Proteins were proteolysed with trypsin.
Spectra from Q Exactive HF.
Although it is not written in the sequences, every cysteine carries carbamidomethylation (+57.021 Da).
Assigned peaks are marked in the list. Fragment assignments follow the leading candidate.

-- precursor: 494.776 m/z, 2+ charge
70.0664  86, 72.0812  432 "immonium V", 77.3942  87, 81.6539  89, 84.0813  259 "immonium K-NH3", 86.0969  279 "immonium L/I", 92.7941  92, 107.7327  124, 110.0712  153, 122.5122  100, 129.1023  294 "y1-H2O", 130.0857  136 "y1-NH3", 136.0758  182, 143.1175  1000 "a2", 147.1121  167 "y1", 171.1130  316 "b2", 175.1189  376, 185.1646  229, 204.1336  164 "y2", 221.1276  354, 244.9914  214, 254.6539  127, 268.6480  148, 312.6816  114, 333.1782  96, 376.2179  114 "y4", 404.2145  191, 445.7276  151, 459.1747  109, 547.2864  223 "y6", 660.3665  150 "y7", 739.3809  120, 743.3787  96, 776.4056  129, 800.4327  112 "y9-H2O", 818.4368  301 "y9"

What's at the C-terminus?
Lysine, i.e. K.

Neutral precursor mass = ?
Evaluating 2 × (m/z − 1.00728) gives 987.537 Da.

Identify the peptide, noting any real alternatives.
AVGTLGNTAGK
Confidence: very strong

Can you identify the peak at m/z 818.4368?
m/z 818.4368 is labelled y9, which refers to the last 9 residues (GTLGNTAGK), charge 1+.